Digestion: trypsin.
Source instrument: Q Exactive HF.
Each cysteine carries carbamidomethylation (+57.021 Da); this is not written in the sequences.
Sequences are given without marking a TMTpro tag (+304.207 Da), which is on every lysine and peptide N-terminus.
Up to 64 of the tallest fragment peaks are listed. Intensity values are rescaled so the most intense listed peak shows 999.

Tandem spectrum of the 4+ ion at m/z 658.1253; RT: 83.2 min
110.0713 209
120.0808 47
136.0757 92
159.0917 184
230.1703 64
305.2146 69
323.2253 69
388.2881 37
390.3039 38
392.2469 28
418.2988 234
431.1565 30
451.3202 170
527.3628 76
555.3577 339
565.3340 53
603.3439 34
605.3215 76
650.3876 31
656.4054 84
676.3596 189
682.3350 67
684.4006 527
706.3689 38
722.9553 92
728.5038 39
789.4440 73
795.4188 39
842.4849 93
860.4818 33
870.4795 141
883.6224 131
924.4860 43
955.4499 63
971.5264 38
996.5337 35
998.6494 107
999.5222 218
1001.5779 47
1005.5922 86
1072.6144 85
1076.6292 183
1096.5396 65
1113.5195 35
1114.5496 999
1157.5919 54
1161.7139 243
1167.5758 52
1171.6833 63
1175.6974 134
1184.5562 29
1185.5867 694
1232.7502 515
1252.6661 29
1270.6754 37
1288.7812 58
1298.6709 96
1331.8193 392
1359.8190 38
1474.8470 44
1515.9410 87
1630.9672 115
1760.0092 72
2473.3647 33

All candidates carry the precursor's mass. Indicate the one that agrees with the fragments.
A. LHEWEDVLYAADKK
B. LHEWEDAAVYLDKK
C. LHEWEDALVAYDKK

C.

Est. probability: 0.99
Identified fragments:
b6	1114.5496
b7	1185.5867
b3	684.4006
y5	1232.7502
y6	1331.8193
b2	555.3577
y4	1161.7139
b1	418.2988
b5	999.5222
immonium H	110.0713
immonium W	159.0917
y1	451.3202
b4	870.4795
y2	883.6224
y9	1630.9672
y3	998.6494
b8	1298.6709
a4	842.4849
y7^2	722.9553
immonium Y	136.0757
y8	1515.9410
a3	656.4054
a2	527.3628
y10	1760.0092
whole tag	305.2146
b6-18	1096.5396
a7	1157.5919
b7-18	1167.5758
a1	390.3039
a5	971.5264
a8	1270.6754
int(WED)	431.1565